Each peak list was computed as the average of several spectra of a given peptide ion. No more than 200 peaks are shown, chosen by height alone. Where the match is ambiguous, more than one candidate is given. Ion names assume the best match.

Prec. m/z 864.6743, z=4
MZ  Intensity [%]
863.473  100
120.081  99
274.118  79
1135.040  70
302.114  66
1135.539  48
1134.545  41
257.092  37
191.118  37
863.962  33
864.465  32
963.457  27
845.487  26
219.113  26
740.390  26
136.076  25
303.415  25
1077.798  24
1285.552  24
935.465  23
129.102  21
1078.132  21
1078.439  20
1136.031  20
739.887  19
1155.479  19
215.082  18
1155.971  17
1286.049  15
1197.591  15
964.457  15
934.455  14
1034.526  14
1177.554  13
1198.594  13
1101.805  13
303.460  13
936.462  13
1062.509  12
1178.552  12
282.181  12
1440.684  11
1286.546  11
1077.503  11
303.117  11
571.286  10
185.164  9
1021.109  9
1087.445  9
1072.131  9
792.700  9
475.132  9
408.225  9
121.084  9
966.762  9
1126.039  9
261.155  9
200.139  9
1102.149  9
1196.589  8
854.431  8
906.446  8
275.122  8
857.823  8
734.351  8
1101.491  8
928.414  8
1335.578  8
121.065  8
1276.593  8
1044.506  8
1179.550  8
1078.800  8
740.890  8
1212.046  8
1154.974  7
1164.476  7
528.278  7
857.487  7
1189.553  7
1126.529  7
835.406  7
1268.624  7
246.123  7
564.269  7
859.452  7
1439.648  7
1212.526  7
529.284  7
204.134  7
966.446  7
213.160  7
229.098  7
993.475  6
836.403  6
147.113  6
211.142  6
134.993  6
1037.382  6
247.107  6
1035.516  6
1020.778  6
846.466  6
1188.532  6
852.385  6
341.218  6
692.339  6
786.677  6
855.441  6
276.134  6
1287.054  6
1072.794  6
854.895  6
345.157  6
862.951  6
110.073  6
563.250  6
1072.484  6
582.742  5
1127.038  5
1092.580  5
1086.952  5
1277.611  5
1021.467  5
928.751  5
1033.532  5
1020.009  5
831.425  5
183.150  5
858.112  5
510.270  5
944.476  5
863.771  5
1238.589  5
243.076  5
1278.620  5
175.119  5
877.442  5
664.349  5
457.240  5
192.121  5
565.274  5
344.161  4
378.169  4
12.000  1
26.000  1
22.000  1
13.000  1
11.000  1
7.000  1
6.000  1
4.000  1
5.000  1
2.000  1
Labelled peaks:
147.113 y1
261.155 y2
408.225 y3
571.286 y4
734.351 y5
835.406 y6
906.446 y7
963.457 y8
1062.509 y9
1177.554 y10
1276.593 y11
1134.545 y19 2+
1197.591 b21 2+
129.102 y1-H2O
1044.506 y9-H2O
1126.039 y19-NH3 2+
1238.589 b22-NH3 2+
200.139 a2
378.169 int. YVD
475.132 int. DDED
120.081 imm F
136.076 imm Y
121.084 imm F 13C
836.403 y6 13C
964.457 y8 13C
1126.529 y19-NH3 2+ 13C
1127.038 y19-NH3 2+ 13C2
1135.040 y19 2+ 13C
1135.539 y19 2+ 13C2
1136.031 y19 2+ 13C3
1178.552 y10 13C
1179.550 y10 13C2
1277.611 y11 13C
1278.620 y11 13C2
Best candidate: NLNANIAGRTYDDEDLLKYVDVGATYYFNK [high]
Elemental formula: C155H231N39O51
Explained intensity: 30%
Residues whose order the peaks leave open: N1-Y11, D12-Y19

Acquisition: The sample was taken from Escherichia coli. How were the ions fragmented? By HCD.